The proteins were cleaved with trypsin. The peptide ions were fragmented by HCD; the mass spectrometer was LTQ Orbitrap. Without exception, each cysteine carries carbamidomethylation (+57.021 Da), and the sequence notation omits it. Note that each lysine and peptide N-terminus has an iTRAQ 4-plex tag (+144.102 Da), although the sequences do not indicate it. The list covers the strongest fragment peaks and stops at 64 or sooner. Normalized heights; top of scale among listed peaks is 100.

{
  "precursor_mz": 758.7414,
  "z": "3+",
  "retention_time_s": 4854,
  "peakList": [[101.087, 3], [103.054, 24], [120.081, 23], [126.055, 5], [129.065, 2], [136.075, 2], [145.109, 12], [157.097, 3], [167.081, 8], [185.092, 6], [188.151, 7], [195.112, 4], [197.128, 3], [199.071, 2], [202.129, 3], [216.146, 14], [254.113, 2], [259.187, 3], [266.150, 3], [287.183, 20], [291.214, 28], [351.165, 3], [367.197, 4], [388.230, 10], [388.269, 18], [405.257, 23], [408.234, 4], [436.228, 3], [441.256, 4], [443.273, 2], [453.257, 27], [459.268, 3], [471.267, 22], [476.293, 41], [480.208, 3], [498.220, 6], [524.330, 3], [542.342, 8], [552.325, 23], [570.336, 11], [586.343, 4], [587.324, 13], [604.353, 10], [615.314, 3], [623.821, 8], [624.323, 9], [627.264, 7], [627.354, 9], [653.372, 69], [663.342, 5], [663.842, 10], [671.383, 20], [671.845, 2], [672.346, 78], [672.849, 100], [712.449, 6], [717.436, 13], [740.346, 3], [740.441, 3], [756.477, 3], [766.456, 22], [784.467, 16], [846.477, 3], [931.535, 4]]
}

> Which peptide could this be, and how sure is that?
AAPSVTLFPPSSEELQANK, 0.99

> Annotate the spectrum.
m/z 291.21: y1
m/z 405.26: y2
m/z 476.29: y3
m/z 604.35: y4
m/z 717.44: y5
m/z 846.48: y6
m/z 623.82: y10++
m/z 672.35: y11++
m/z 216.15: b1
m/z 287.18: b2
m/z 471.27: b4
m/z 570.34: b5
m/z 671.38: b6
m/z 784.47: b7
m/z 931.54: b8
m/z 388.23: y2-NH3
m/z 459.27: y3-NH3
m/z 586.34: y4-H2O
m/z 587.32: y4-NH3
m/z 615.31: y10-NH3++
m/z 663.34: y11-H2O++
m/z 453.26: b4-H2O
m/z 552.33: b5-H2O
m/z 653.37: b6-H2O
m/z 766.46: b7-H2O
m/z 188.15: a1
m/z 259.19: a2
m/z 443.27: a4
m/z 542.34: a5
m/z 157.10: internal-PS-CO
m/z 167.08: internal-PS-H2O
m/z 185.09: internal-PS
m/z 195.11: internal-PP
m/z 498.22: internal-PPSSE
m/z 627.26: internal-PPSSEE
m/z 120.08: imm(F)
m/z 145.11: tag ion
m/z 624.32: y10++ isotope
m/z 672.85: y11++ isotope

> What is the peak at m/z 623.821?
m/z 623.821 represents y10++, namely the last 10 residues (PSSEELQANK), charge 2+.

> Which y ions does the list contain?
y1, y2, y3, y4, y5, y6, y10 and y11.